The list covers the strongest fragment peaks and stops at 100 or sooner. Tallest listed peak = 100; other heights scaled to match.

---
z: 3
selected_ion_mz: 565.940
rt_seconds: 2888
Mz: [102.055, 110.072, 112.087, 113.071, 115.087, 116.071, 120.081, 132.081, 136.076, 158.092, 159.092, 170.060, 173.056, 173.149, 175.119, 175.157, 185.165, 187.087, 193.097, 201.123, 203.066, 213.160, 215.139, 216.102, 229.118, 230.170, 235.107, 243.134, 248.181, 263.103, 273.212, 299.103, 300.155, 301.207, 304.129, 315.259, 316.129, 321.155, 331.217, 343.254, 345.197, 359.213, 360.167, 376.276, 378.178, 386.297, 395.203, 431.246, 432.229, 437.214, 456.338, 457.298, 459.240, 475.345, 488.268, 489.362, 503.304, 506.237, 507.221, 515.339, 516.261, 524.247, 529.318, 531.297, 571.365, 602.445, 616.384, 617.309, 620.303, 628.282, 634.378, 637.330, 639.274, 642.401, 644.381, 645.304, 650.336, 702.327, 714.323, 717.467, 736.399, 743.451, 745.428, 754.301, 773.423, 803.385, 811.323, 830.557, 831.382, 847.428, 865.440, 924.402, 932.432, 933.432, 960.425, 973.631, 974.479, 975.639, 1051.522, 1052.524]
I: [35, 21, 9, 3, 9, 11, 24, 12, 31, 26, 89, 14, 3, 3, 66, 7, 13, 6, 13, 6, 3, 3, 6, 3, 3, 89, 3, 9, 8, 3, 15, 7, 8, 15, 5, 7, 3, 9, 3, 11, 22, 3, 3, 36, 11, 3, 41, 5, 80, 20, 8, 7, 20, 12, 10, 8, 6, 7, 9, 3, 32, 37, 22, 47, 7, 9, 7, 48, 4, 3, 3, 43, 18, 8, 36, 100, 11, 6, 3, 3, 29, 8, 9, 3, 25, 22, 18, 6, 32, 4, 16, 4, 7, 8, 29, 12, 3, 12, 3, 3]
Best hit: (tmt)-DNGEWEVIEGYR 0.99
Chemical formula: C72[13C]4H111N18[15N]O25
Monoisotopic mass: 1694.8103 Da
Matched intensity: 58%
Backbone bonds with an ion: 10 of 11
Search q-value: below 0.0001
Organism: Danio rerio
Observed mass: 1694.798 Da
Residues the ladder does not order: G10-Y11
Peak identities: 102.055 Imm-E, 112.087 Imm-R-NH3, 136.076 Imm-Y, 158.092 y(1)-NH3, 159.092 Imm-W, 175.119 y(1), 185.165 internal VI-CO, 201.123 internal EV-CO, 213.160 internal VI, 215.139 internal IE-CO, 229.118 internal EV, 230.170 whole tag, 243.134 internal IE, 300.155 internal IEG, 316.129 internal EW, 321.155 y(2)-NH3, 345.197 b(1), 378.178 y(3)-NH3, 395.203 y(3), 431.246 a(2), 459.240 b(2), 488.268 a(3), 506.237 y(4)-H2O, 507.221 y(4)-NH3, 516.261 b(3), 524.247 y(4), 617.309 a(4), 620.303 y(5)-NH3, 628.282 b(4)-NH3, 637.330 y(5), 645.304 b(4), 736.399 y(6), 803.385 a(5), 831.382 b(5), 847.428 y(7)-H2O, 865.440 y(7), 932.432 a(6), 933.432 a(6) isotope, 960.425 b(6), 1051.522 y(8), 1052.524 y(8) isotope

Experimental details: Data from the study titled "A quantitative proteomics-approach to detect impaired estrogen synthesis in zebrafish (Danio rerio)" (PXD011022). Origin (species): Danio rerio. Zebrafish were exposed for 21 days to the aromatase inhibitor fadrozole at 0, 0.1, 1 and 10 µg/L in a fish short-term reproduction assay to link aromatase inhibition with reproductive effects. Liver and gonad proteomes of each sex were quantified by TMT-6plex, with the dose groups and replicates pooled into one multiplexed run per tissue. Sample conditions: material: testis; time: 21 days exposure. The enzyme used for digestion was trypsin. The mass spectrometer was Q Exactive.